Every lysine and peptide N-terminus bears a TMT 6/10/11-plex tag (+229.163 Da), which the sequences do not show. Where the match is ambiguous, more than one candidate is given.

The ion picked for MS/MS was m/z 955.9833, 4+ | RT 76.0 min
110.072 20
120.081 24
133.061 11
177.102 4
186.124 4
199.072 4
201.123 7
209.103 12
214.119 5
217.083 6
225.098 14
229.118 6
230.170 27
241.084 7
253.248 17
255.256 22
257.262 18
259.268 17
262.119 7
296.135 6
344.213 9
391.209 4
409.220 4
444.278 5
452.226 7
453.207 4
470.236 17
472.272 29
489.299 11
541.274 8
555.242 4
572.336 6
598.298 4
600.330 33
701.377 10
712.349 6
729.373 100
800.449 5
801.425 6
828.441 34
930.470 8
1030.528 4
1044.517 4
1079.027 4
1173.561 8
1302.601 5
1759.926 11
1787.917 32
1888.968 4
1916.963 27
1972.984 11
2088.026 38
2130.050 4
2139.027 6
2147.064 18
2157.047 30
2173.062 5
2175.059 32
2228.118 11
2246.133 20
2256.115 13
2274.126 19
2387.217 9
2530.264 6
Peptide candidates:
- GGQQEVESEEQKEGNSVLSGFNVEFLAHSLN | 99%
Modifications: only the fixed ones; Theoretical neutral mass: 3819.8957 Da; Intensity explained: 82%; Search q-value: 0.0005; Taxon: Pisum sativum; Measured neutral mass: 3819.904 Da
Fragment annotation: 110.07 -> Imm-H | 120.08 -> Imm-F | 133.06 -> y1 | 186.12 -> internal NV-CO | 199.07 -> internal ES-H2O | 201.12 -> internal LS | 209.10 -> internal AH | 214.12 -> internal NV | 217.08 -> internal ES | 225.10 -> internal HS | 229.12 -> y2-NH3 | 230.17 -> tag ion | 262.12 -> internal FN | 296.14 -> internal AHS | 344.21 -> b2 | 409.22 -> internal LAHS | 444.28 -> a3 | 452.23 -> y4-H2O | 453.21 -> y4-NH3 | 470.24 -> y4 | 472.27 -> b3 | 541.27 -> y5 | 572.34 -> a4 | 600.33 -> b4 | 701.38 -> a5 | 712.35 -> b5-NH3 | 729.37 -> b5 | 800.45 -> a6 | 801.43 -> y7 | 828.44 -> b6 | 930.47 -> y8 | 1044.52 -> b8 | 1079.03 -> b16-H2O^2 | 1173.56 -> b9 | 1302.60 -> b10 | 1759.93 -> a12 | 1787.92 -> b12 | 1888.97 -> a13 | 1916.96 -> b13 | 2088.03 -> b15 | 2147.06 -> a16 | 2157.05 -> b16-H2O | 2175.06 -> b16 | 2246.13 -> a17 | 2256.12 -> b17-H2O | 2274.13 -> b17 | 2387.22 -> b18

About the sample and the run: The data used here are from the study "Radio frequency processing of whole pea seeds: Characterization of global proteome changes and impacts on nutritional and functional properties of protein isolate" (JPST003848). Sample: Lathyrus oleraceus subsp. oleraceus. The sample: material: seed protein isolate. The enzyme used for digestion was trypsin. MS instrument: Q Exactive.